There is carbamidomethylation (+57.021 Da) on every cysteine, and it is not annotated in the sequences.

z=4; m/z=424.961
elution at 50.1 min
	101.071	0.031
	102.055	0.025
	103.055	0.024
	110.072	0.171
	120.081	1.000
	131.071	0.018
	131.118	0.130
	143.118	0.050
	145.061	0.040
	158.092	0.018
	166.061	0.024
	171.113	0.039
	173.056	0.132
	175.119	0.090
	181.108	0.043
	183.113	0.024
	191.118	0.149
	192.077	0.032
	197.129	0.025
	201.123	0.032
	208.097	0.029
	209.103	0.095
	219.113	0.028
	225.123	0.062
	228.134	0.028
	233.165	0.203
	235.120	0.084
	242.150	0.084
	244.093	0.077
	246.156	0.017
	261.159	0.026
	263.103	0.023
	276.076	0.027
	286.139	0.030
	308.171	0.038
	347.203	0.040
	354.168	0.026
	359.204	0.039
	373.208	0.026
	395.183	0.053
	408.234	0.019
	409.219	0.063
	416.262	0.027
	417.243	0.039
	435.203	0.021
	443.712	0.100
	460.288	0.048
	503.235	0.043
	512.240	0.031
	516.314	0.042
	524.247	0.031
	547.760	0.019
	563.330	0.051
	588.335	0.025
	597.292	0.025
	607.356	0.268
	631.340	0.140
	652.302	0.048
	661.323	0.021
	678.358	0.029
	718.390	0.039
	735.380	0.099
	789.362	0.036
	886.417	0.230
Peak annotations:
- 175.12: y1+ +R
- 409.22: y3+ +FS
- 524.25: y4+ +D
- 652.30: y5+ +Q
- 789.36: y6+ +H
- 395.18: y6++
- 886.42: y7+ +P
- 443.71: y7++
- 512.24: y8++ +H
- 547.76: y9++ +A
- 597.29: y10++ +V
- 661.32: y12++ +GA
- 261.16: b2+ +FL
- 158.09: y1-NH3+
- 435.20: y7-NH3++
- 503.24: y8-H2O++
- 233.17: a2+
- 143.12: int. AV-CO
- 145.06: int. DG-CO
- 171.11: int. AV
- 173.06: int. DG
- 181.11: int. AH-CO
- 209.10: int. AH
- 228.13: int. GAV
- 235.12: int. HP
- 242.15: int. AVA
- 244.09: int. QD
- 263.10: int. DF
- 286.14: int. LDG
- 308.17: int. VAH
- 101.07: immonium Q
- 110.07: immonium H
- 120.08: immonium F
Candidate peptides: {"FLDGAVAHPHQDFSR": "99%"}
Calculated mass: 1695.8118 Da
Share of listed intensity explained: 65%
Backbone bonds with an ion: 11 of 14
Species: Chlamydomonas reinhardtii
Neutral mass: 1695.815 Da

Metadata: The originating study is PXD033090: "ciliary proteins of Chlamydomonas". Sampled organism(s): Chlamydomonas reinhardtii. Experimental condition: strain: 21gr (CC-1690, mt+); genotype: wild type; material: cilia. Digestion enzyme: trypsin. Instrument: Q Exactive HF; fragmentation: HCD.